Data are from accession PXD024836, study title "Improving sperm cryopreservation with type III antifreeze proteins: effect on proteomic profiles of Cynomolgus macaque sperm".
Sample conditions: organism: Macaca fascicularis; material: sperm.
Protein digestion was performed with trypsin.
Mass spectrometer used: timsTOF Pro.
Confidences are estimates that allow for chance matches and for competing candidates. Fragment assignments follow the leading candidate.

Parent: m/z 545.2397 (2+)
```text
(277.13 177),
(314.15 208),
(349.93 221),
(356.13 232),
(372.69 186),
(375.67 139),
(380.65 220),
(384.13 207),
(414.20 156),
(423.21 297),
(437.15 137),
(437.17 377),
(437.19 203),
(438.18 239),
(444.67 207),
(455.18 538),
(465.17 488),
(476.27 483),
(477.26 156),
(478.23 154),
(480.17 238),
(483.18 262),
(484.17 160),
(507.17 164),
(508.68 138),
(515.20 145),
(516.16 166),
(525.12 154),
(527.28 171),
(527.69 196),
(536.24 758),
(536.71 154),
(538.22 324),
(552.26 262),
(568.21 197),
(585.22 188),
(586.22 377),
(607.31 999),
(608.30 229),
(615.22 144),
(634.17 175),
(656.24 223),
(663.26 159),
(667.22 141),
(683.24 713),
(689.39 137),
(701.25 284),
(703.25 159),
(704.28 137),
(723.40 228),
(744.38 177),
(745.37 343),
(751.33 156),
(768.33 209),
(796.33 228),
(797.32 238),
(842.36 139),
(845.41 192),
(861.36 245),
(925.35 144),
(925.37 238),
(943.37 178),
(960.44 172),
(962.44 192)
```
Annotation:
* 356.13 = int(HMS)
* 372.69 = y6(2+)
* 414.20 = y7-H2O(2+)
* 423.21 = y7(2+)
* 465.17 = b4-H2O
* 476.27 = y4
* 483.18 = b4
* 536.24 = prec-H2O(2+)
* 607.31 = y5
* 683.24 = b6-H2O
* 701.25 = b6
* 796.33 = b7-H2O
* 845.41 = y7
* 925.37 = b8-H2O
* 943.37 = b8
* 960.44 = y8
Peptide call: EDTHMSLEK, confident
Theoretical neutral mass: 1088.4808 Da
Share of listed intensity explained: 37%
Bonds covered: 7 of 8
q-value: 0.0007
Measured neutral mass: 1088.465 Da
Peptide ends: one end was not made by the enzyme